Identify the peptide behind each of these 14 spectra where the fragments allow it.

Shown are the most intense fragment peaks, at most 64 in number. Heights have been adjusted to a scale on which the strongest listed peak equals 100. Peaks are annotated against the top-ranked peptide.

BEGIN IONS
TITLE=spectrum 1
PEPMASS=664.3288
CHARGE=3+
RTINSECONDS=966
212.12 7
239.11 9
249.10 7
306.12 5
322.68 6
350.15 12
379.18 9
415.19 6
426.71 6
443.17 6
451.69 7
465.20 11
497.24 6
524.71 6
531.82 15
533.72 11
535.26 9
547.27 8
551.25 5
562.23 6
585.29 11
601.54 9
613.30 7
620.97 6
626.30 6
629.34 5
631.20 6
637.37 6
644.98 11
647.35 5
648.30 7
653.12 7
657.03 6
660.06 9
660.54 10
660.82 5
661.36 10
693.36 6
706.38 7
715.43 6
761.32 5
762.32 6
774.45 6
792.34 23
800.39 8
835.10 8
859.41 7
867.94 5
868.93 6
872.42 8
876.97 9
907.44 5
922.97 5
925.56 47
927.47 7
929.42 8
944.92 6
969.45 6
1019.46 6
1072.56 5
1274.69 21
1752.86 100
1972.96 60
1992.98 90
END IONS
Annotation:
m/z 715.43: y6+
m/z 925.56: y8+ +PL
m/z 531.82: y9++ +H
m/z 1274.69: y11+ +PD
m/z 706.38: y12++ +H
m/z 1752.86: y15+ +PED
m/z 927.47: y16++ +T
m/z 239.11: b2+ +HT
m/z 465.20: b8++
m/z 533.72: b9++ +H
m/z 629.34: y11-NH3++
m/z 867.94: y15-H2O++
m/z 562.23: b5-H2O+
m/z 350.15: b6-H2O++
m/z 524.71: b9-H2O++
m/z 800.39: b14-H2O++
Leading candidate: HTPEDHPDHPLLLDAQR
Estimated probability: 90%
Other possibilities: nothing close

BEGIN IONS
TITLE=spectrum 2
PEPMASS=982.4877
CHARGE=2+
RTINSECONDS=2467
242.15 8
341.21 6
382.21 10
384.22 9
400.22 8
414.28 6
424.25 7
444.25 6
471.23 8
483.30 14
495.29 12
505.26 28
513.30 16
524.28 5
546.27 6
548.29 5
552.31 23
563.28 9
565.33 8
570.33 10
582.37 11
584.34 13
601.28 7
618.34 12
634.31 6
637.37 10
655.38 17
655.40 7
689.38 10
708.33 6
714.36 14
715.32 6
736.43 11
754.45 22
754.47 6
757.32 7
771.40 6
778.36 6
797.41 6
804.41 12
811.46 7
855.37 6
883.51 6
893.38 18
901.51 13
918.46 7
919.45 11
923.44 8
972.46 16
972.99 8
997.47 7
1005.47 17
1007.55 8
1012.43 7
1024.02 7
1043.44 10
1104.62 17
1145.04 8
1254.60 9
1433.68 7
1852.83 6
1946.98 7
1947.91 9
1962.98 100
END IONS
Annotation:
m/z 778.36: y7+
m/z 893.38: y8+ +D
m/z 1254.60: y11+ +TFI
m/z 242.15: b2+ +LQ
m/z 384.22: b4+ +AA
m/z 483.30: b5+ +V
m/z 582.37: b6+ +V
m/z 811.46: b8+ +QT
m/z 565.33: b6-NH3+
Leading candidate: LQAAVVQTFIDC[+57.0215]ASDIGR
Estimated probability: 90%
Other possibilities: nothing close

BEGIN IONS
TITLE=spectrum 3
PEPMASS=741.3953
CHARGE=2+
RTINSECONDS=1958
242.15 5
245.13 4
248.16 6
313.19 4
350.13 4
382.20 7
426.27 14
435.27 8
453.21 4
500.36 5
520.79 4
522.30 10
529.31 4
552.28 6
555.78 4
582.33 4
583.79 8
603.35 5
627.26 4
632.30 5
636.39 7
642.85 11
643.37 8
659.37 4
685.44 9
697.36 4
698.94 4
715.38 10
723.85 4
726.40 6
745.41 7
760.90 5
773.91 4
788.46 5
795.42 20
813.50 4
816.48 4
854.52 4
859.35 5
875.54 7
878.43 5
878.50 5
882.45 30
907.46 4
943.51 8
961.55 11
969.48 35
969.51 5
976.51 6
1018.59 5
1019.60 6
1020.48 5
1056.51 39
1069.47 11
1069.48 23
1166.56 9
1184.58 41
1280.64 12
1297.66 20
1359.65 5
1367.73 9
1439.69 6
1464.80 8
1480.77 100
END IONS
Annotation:
m/z 435.27: y3+ +LFR
m/z 522.30: y4+ +S
m/z 795.42: y6+ +C[+57.0215]L
m/z 882.45: y7+ +S
m/z 969.48: y8+ +S
m/z 1056.51: y9+ +S
m/z 1184.58: y10+ +Q
m/z 1297.66: y11+ +L
m/z 426.27: b4+
m/z 1166.56: y10-H2O+
m/z 1280.64: y11-NH3+
m/z 313.19: int(ALQ)
Leading candidate: LALQSSSC[+57.0215]LSLFR
Estimated probability: 99%
Other possibilities: nothing close

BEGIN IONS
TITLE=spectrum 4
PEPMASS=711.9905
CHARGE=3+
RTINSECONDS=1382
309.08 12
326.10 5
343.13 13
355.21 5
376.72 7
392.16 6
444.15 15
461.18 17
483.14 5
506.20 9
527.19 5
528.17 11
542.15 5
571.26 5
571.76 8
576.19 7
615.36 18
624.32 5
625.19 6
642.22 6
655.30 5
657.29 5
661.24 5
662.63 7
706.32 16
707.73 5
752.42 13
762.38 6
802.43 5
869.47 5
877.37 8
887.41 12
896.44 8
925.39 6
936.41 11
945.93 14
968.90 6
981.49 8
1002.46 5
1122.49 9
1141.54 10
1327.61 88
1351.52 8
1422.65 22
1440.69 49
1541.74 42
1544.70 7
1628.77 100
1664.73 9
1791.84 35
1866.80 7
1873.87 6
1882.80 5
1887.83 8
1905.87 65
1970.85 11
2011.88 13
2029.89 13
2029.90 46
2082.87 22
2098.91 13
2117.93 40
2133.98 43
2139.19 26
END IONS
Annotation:
m/z 355.21: y3+ +HAK
m/z 615.36: y5+ +FI
m/z 752.42: y6+ +H
m/z 376.72: y6++
m/z 981.49: y8+ +ND
m/z 1141.54: y9+ +C[+57.0215]
m/z 571.26: y9++
m/z 1327.61: y10+ +W
m/z 1440.69: y11+ +I
m/z 1541.74: y12+ +T
m/z 1628.77: y13+ +S
m/z 1791.84: y14+ +Y
m/z 1905.87: y15+ +N
m/z 343.13: b3+ +NNN
m/z 506.20: b4+ +Y
m/z 655.30: y10-H2O++
m/z 1422.65: y11-H2O+
m/z 887.41: y14-H2O++
m/z 1887.83: y15-H2O+
m/z 326.10: b3-NH3+
m/z 1970.85: b16-NH3+
m/z 706.32: prec-NH3+++
m/z 392.16: int(NNY)
m/z 576.19: int(WC[+57.0215]ND)
Leading candidate: NNNYSTIWC[+57.0215]NDHFIHAK
Estimated probability: 99%
Other possibilities: nothing close

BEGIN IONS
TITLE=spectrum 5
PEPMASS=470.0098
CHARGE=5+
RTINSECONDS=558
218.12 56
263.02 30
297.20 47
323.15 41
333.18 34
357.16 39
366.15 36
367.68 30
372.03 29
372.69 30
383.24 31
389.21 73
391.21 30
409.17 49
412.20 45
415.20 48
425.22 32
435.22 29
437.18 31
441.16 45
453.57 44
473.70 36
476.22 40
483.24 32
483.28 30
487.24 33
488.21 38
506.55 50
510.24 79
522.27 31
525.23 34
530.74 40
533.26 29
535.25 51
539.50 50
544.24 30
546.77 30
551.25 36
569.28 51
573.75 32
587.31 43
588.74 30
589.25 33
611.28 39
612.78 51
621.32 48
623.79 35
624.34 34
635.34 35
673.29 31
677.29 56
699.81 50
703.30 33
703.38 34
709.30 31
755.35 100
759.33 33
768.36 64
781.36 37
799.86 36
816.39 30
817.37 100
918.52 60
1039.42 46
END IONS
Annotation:
m/z 522.27: y4+
m/z 817.37: y13++
m/z 357.16: b6++
m/z 759.33: y12-NH3++
Leading candidate: C[+57.0215]QTSHVVHSSC[+57.0215]QRPC[+57.0215]YSPR
Estimated probability: 60%
Other possibilities: nothing close

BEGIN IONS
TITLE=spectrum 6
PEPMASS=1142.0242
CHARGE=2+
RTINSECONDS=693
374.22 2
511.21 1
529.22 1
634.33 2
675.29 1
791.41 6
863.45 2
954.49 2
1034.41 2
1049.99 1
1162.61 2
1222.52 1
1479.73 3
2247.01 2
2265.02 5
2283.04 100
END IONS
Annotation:
m/z 374.22: y3+ +QAR
m/z 791.41: y8+
m/z 1479.73: y15+
m/z 675.29: b7+
m/z 1034.41: b10+ +EET
m/z 1222.52: b12+ +ST
m/z 529.22: b6-H2O+
m/z 2283.04: prec+
Leading candidate: GETSATQEETSTAQAGTSTAQAR
Estimated probability: 90%
Other possibilities: nothing close

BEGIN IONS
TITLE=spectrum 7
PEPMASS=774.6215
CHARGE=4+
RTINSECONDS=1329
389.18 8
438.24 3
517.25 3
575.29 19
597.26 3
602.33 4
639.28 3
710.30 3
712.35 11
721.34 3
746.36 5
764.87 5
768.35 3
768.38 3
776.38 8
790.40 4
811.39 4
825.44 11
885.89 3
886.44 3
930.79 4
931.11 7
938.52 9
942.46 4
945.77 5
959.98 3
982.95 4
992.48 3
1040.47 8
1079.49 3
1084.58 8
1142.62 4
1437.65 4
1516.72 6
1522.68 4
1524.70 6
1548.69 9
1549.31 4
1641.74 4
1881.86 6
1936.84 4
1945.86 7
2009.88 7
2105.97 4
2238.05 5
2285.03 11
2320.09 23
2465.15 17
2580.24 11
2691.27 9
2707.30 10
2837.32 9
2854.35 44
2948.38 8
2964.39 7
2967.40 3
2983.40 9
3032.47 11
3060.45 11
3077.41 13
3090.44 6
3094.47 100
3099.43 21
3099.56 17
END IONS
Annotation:
m/z 438.24: y4+
m/z 575.29: y5+ +H
m/z 712.35: y6+ +H
m/z 825.44: y7+ +I
m/z 938.52: y8+ +I
m/z 1142.62: y10+ +GF
m/z 886.44: y15++
m/z 959.98: y16++ +F
m/z 2707.30: y23+
m/z 2854.35: y24+ +M[+15.9949]
m/z 746.36: y25++++ +Q
m/z 389.18: b3+ +LQM[+15.9949]
m/z 517.25: b4+ +Q
m/z 1040.47: b9+
m/z 1079.49: b18++
m/z 2837.32: y24-NH3+
m/z 2964.39: y25-H2O+
m/z 1936.84: b16-NH3+
m/z 1437.65: b24-H2O++
Leading candidate: LQM[+15.9949]QIGSHEHFNSWNQGFIIHHYAGK
Estimated probability: 90%
Other possibilities: nothing close

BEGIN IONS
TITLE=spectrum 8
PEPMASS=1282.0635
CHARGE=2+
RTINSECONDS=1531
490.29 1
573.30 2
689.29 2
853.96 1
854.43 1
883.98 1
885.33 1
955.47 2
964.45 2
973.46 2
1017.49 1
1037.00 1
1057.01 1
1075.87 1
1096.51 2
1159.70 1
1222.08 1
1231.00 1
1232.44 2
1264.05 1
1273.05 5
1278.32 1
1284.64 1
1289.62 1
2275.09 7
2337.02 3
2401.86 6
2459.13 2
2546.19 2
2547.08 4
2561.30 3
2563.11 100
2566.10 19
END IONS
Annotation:
m/z 689.29: y5+
m/z 2337.02: y22+
m/z 573.30: b6-H2O+
m/z 1273.05: prec-H2O++
m/z 2563.11: prec+
Leading candidate: EPPPLGPGGPGEELDSEDTPPC[+57.0215]C[+57.0215]R
Estimated probability: 60%
Other possibilities: nothing close

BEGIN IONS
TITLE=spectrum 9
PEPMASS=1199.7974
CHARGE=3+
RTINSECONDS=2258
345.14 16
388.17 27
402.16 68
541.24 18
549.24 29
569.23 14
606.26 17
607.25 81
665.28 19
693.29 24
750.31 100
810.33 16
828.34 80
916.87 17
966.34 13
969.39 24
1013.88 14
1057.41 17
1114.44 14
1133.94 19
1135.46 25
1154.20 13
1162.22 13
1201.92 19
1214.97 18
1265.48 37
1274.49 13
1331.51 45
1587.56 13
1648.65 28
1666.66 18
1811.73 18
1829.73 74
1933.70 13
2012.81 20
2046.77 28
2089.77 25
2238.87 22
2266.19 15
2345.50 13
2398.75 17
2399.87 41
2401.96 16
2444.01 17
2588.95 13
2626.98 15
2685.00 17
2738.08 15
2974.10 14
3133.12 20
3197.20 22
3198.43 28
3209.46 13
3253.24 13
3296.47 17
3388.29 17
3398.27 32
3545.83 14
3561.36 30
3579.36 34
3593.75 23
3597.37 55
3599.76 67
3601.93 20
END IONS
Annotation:
m/z 345.14: y2+ +YY
m/z 402.16: y3+ +G
m/z 549.24: y4+ +F
m/z 606.26: y5+ +G
m/z 693.29: y6+ +S
m/z 750.31: y7+ +G
m/z 1057.41: y10+ +SGY
m/z 1114.44: y11+ +G
m/z 1274.49: y12+ +C[+57.0215]
m/z 1331.51: y13+ +G
m/z 388.17: b4+
m/z 665.28: b7+ +GYG
m/z 828.34: b8+ +Y
m/z 1265.48: b12+
m/z 1666.66: b17+
m/z 1829.73: b18+ +Y
m/z 2046.77: b20+ +GC[+57.0215]
m/z 2685.00: b27+
m/z 3253.24: b33+
m/z 810.33: b8-H2O+
m/z 1648.65: b17-H2O+
m/z 1811.73: b18-H2O+
m/z 2974.10: b30-H2O+
m/z 3398.27: b34-H2O+
m/z 3597.37: prec+
Leading candidate: GLGC[+57.0215]GYGYGC[+57.0215]GYGSGSLYGC[+57.0215]GYGC[+57.0215]GSGYGSGFGYY
Estimated probability: 99%
Other possibilities: nothing close

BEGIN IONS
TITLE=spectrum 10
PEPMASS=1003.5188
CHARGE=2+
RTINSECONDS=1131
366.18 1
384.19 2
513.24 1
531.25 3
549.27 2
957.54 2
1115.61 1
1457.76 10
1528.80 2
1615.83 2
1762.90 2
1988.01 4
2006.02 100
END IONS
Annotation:
m/z 957.54: y9+
m/z 1115.61: y11+ +GT
m/z 1457.76: y15+
m/z 1528.80: y16+ +A
m/z 1615.83: y17+ +S
m/z 1762.90: y18+ +F
m/z 549.27: b6+
m/z 531.25: b6-H2O+
m/z 2006.02: prec+
Leading candidate: GSVFSAPSASGTPNKETAGLK
Estimated probability: 90%
Other possibilities: nothing close

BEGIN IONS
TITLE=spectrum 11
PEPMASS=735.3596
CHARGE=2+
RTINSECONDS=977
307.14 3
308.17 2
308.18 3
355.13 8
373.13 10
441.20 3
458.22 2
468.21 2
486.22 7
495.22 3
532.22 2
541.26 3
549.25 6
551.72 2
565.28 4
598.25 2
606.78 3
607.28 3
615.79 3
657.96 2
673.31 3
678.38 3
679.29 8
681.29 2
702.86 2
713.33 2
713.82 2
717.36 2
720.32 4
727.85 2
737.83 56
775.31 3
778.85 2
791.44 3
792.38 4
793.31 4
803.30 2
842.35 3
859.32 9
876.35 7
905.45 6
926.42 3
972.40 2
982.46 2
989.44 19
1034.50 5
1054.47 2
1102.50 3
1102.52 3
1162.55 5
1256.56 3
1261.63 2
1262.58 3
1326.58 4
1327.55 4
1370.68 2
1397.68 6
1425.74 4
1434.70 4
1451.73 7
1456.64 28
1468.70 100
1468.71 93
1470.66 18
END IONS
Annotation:
m/z 679.29: y5+
m/z 792.38: y6+ +L
m/z 905.45: y7+ +L
m/z 1034.50: y8+ +E
m/z 1162.55: y9+ +Q
m/z 1261.63: y10+ +V
m/z 308.18: b3+ +AHV
m/z 565.28: b5+ +QE
m/z 791.44: b7+ +LL
Leading candidate: AHVQELLQC[+57.0215]SER
Estimated probability: 90%
Other possibilities: nothing close

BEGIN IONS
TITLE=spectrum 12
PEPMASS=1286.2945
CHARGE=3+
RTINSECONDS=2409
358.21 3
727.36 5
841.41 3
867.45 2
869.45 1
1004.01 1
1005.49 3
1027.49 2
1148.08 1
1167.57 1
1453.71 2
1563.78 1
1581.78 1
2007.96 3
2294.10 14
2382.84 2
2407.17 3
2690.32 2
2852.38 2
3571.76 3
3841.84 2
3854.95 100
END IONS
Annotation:
m/z 358.21: y3+ +PNK
m/z 867.45: y8+
m/z 1027.49: y9+ +C[+57.0215]
m/z 1453.71: y13+
m/z 727.36: y13++
m/z 1581.78: y14+ +Q
m/z 2294.10: y22+
m/z 2407.17: y23+ +L
m/z 2690.32: y25+ +PW
m/z 1167.57: b10+
m/z 1563.78: b13+ +PWL
Leading candidate: NIPEPPPVC[+57.0215]YPWLPSTPSATAQPVETC[+57.0215]PPDSLPNK
Estimated probability: 60%
Other possibilities: nothing close

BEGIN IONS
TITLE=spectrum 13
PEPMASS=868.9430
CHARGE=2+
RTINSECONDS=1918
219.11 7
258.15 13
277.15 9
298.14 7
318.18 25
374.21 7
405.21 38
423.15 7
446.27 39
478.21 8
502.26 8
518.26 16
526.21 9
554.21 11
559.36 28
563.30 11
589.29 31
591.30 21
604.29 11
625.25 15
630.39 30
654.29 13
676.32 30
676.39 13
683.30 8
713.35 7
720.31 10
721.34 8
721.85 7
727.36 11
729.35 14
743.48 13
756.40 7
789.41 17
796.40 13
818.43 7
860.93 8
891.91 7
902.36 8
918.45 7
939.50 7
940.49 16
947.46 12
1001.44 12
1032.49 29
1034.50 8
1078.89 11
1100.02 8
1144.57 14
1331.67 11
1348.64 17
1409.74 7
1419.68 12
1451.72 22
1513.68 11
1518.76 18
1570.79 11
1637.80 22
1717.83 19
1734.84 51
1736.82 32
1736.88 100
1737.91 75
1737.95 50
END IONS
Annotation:
m/z 446.27: y4+
m/z 559.36: y5+ +I
m/z 630.39: y6+ +A
m/z 743.48: y7+ +L
m/z 1348.64: y12+
m/z 1419.68: y13+ +A
m/z 1518.76: y14+ +V
m/z 219.11: b2+ +FA
m/z 318.18: b3+ +V
m/z 518.26: b5+ +AE
m/z 720.31: b7+ +SD
Leading candidate: FAVAESDC[+57.0215]NLAIALSR
Estimated probability: 99%
Other possibilities: nothing close

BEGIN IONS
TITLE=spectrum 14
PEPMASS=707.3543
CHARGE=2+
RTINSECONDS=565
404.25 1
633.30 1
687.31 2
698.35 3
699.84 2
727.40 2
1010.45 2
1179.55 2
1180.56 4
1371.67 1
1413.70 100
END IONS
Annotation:
m/z 404.25: y4+
m/z 727.40: y7+ +PPE
m/z 687.31: b6+
m/z 1010.45: b9+ +PPE
m/z 1180.56: b11+ +AV
m/z 698.35: prec-H2O++
m/z 1413.70: prec+
Leading candidate: GSEQERPPEAVSK
Estimated probability: 90%
Other possibilities: nothing close

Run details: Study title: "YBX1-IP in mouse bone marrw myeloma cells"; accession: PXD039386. organism=Mus musculus. Experimental condition: material: bone marrow myeloma cells; treatment: immunoprecipitation with anti-YBX1 antibody; extract: YBX1 immunoprecipitate, in-gel trypsin digest. enzyme=trypsin. Acquired on Q Exactive HF with CID.